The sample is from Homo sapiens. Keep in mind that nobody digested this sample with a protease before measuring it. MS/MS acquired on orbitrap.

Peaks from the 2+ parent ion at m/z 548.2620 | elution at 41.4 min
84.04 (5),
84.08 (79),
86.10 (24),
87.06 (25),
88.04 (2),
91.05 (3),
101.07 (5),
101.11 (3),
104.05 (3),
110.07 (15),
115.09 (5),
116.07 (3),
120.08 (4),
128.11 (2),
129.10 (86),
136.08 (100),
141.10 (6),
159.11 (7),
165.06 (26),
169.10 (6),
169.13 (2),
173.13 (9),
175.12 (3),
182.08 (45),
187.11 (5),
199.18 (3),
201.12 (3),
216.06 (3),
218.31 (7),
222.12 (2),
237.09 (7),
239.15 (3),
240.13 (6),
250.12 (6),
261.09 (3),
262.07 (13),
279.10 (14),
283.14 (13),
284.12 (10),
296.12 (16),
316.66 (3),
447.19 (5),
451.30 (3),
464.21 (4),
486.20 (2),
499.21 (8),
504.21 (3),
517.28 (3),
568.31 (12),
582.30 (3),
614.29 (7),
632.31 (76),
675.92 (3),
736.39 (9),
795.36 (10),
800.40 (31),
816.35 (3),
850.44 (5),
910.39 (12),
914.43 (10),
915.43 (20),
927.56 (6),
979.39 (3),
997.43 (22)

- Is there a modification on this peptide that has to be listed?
  Yes, it is modified: oxidation on M3.

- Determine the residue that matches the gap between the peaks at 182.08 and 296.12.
  They sit 114.04 apart, and that matches asparagine (N) (residue mass 114.04).

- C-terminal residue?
  Tyrosine, symbol Y.

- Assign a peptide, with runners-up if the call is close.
  KQM(+15.99)LDPANY
Estimated probability: 99%
Not ruled out: none

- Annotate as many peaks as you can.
  84.04: imm Q-NH3, 84.08: imm K-NH3, 86.10: imm L/I, 87.06: imm N, 88.04: imm D, 101.07: imm Q, 101.11: a1+, 104.05: imm M, 136.08: imm Y, 141.10: internal-PA-CO, 169.10: internal-PA, 182.08: y1+, 239.15: b2-H2O+, 240.13: b2-NH3+, 279.10: y2-NH3+, 283.14: internal-PAN, 284.12: internal-DPA, 296.12: y2+, 316.66: b5++, 447.19: y4-NH3+, 464.21: y4+, 504.21: internal-QM(+15.99)LD, 517.28: b4+, 568.31: b5-CH4SO+, 614.29: b5-H2O+, 632.31: b5+, 800.40: b7+, 850.44: b8-CH4SO+, 914.43: b8+

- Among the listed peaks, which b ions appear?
  b4, b5, b7 and b8.

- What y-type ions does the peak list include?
  y1, y2 and y4.